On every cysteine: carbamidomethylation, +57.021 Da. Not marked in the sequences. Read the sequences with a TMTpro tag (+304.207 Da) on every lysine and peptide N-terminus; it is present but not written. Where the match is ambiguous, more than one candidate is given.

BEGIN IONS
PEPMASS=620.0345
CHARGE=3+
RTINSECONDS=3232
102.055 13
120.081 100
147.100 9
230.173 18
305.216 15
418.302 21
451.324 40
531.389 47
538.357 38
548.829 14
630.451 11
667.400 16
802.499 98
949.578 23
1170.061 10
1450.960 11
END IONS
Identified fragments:
451.324: y(1)
538.357: y(2)
667.400: y(3)
418.302: b(1)
531.389: b(2)
630.451: b(3)
802.499: b(5)
949.578: b(6)
102.055: immonium E
120.081: immonium F
305.216: intact tag
Leading candidate: LLVGDFIEESK (99%)
Calculated mass: 1857.0745 Da
Precursor mass error: +3.9 ppm
Bonds covered: 8 of 10
From protein: Vacuolar protein sorting 13D (Vps13d, B1ART2)
Residues: 696-706
Residues whose order the peaks leave open: G4-D5, I7-E8

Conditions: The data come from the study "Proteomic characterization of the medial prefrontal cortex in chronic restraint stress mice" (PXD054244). Biological source: Mus musculus. Sample conditions: material: medial prefrontal cortex. The proteins were cleaved with trypsin. Analysis was carried out on Orbitrap Fusion Lumos.